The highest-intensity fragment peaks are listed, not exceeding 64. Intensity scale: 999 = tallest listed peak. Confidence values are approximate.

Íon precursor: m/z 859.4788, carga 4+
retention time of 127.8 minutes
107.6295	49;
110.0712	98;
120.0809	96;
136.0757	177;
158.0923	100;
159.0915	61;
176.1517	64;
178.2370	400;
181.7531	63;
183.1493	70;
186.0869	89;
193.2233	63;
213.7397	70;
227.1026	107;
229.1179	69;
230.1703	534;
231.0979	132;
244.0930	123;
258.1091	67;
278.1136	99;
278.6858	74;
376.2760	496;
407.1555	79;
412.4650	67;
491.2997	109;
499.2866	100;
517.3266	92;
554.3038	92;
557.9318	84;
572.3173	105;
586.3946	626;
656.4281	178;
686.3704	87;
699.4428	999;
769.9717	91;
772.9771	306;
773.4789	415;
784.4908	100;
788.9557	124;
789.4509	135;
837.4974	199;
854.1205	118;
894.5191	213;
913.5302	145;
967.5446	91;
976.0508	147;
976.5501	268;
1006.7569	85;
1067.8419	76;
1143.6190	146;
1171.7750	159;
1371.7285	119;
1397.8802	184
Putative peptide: NALK[TMT6plex]QETEVELYNEFPEPIK[TMT6plex]LDK[TMT6plex]
Chance of being right: 99%
Mods: a TMT 6/10/11-plex tag on K4, a TMT 6/10/11-plex tag on K20 and a TMT 6/10/11-plex tag on K23
Chemical formula: C148[13C]12H255N32[15N]3O47
Precursor mass error: -2.7 ppm
Matched intensity: 77%
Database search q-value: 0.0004
Source protein: Ras-related protein Rab-7a (RAB7A, A0ABI7WZ28)
Position in protein: 99-121
Observed mass: 3433.886 Da
Order taken from the database: N1-A2, L3-K4, T7-E8, V9-E10, P16-E17, P18-L21
Fragment matches:
107.6295	49 "?";
110.0712	98 "?";
120.0809	96 "imm F";
136.0757	177 "imm Y";
158.0923	100 "a2";
159.0915	61 "?";
176.1517	64 "?";
178.2370	400 "?";
181.7531	63 "?";
183.1493	70 "?";
186.0869	89 "b2";
193.2233	63 "?";
213.7397	70 "?";
227.1026	107 "PE internal";
229.1179	69 "EV internal";
230.1703	534 "whole tag";
231.0979	132 "ET internal";
244.0930	123 "NE internal";
258.1091	67 "QE internal";
278.1136	99 "YN internal";
278.6858	74 "?";
376.2760	496 "y1";
407.1555	79 "YNE internal";
412.4650	67 "?";
491.2997	109 "y2";
499.2866	100 "?";
517.3266	92 "?";
554.3038	92 "?";
557.9318	84 "?";
572.3173	105 "b8^2+";
586.3946	626 "y6^2+";
656.4281	178 "b4";
686.3704	87 "b10^2+";
699.4428	999 "y8^2+";
769.9717	91 "?";
772.9771	306 "y9^2+";
773.4789	415 "y9^2+ M+1";
784.4908	100 "b5";
788.9557	124 "?";
789.4509	135 "?";
837.4974	199 "y10^2+";
854.1205	118 "?";
894.5191	213 "y11^2+";
913.5302	145 "b6";
967.5446	91 "y12-NH3^2+";
976.0508	147 "y12^2+";
976.5501	268 "y12^2+ M+1";
1006.7569	85 "?";
1067.8419	76 "?";
1143.6190	146 "b8";
1171.7750	159 "y6";
1371.7285	119 "b10";
1397.8802	184 "y8"

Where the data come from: The sample was taken from Felis catus. Recorded for this sample: material: kidney medulla. The proteins were cleaved with trypsin. The experiment used Orbitrap Fusion Lumos as its mass spectrometer.